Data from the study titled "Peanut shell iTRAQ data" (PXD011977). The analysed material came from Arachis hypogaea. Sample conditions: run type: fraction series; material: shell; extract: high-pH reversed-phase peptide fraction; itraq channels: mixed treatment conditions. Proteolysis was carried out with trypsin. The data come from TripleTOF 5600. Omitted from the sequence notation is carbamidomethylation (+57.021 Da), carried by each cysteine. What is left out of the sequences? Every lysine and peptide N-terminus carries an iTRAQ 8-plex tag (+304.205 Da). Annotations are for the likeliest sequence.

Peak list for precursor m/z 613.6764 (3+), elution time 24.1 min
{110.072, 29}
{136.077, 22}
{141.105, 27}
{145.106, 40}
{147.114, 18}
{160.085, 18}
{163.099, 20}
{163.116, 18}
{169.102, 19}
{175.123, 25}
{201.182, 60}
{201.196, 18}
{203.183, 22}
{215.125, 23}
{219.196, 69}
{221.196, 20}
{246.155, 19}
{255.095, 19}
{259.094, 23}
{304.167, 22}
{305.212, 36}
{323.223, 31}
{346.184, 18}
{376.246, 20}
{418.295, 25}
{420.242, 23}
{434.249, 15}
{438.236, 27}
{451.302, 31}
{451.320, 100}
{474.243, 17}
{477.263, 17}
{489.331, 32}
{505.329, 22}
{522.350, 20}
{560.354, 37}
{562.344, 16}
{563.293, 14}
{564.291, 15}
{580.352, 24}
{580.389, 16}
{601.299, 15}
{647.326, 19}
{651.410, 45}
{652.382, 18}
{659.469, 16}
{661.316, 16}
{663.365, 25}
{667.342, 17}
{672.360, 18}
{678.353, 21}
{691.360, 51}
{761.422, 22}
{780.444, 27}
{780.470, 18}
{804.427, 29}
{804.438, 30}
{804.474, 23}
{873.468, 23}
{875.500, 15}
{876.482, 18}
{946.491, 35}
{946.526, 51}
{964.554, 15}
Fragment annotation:
305.21	intact tag
434.25	b1
451.32	y1
562.34	y2-18
563.29	b2
580.35	y2
651.41	y3
663.37	a3
691.36	b3
780.44	y4
804.44	b4
875.50	y5-18
876.48	y5-17
946.53	b6
964.55	y6
Top candidate: EEQLAALEAEK (prob. 0.99)
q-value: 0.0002
Precursor neutral mass: 1838.007 Da
Order taken from the database: none